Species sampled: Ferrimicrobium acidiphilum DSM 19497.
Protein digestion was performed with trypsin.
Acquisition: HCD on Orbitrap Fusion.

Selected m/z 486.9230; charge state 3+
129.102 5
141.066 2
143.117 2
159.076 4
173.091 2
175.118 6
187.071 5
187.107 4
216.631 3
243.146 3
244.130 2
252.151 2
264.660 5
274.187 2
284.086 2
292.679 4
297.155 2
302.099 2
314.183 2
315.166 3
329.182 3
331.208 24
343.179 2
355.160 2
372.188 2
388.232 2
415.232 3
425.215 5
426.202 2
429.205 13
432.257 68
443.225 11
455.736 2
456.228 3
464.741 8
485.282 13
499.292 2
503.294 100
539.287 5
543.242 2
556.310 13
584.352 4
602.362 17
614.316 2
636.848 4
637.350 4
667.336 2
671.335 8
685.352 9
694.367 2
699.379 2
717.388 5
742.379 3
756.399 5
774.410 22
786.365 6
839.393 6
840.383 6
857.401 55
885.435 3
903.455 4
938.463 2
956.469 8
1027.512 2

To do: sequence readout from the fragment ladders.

Neutral precursor mass: 1457.747 Da, from m/z 486.9230 at charge 3+.

y ladder from the C-terminus, baseline water + proton = 19.018:
y1 175.118: +156.100 = R
y2 274.187: +99.069 = V
y3 331.208: +57.021 = G
y4 432.257: +101.049 = T
y5 503.294: +71.037 = A
y6 602.362: +99.068 = V
y7 717.388: +115.026 = D
y8 774.410: +57.022 = G
y9 903.455: +129.045 = E
MH+ - last y ion: 555.30 = a gap (residues unknown)

b fragments, read from the N-terminus, starting with one proton (1.007):
b? 187.071: +186.064 = a gap consistent with W, or A + D, or E + G
b? 315.166: +128.095 = K
b? 443.225: +128.059 = Q
b? 556.310: +113.085 = L/I
b? 685.352: +129.042 = E
b? 742.379: +57.027 = G
b? 857.401: +115.022 = D
b? 956.469: +99.068 = V
b? 1027.512: +71.043 = A

The steps fix (186.064 Da)KQLEGDVATGVR, where a mass stands for residues that they leave open. L = Leu or Ile.

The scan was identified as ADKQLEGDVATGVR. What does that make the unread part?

- AD: calculated 186.064, observed 186.064
The whole peptide comes to 1457.747 Da, against 1457.747 measured.

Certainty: 0.99
Peak annotations: 159.076 a2, 173.091 internal-AT, 175.118 y1, 187.071 b2, 216.631 y4(2+), 243.146 y5-18(2+), 244.130 internal-DK, 252.151 y5(2+), 274.187 y2, 284.086 internal-EGD-18, 292.679 y6-18(2+), 297.155 b3-18, 302.099 internal-EGD, 314.183 y3-17, 315.166 b3, 329.182 internal-VATG, 331.208 y3, 343.179 b6(2+), 372.188 internal-DKQ, 415.232 y4-17, 425.215 b4-18, 426.202 b4-17, 429.205 b8(2+), 432.257 y4, 443.225 b4, 485.282 y5-18, 503.294 y5, 539.287 b5-17, 556.310 b5, 584.352 y6-18, 602.362 y6, 636.848 y12(2+), 637.350 y12(2+) isotope, 667.336 b6-18, 685.352 b6, 694.367 y13(2+), 699.379 y7-18, 717.388 y7, 742.379 b7, 756.399 y8-18, 774.410 y8, 839.393 b8-18, 857.401 b8, 885.435 y9-18, 903.455 y9, 938.463 b9-18, 956.469 b9, 1027.512 b10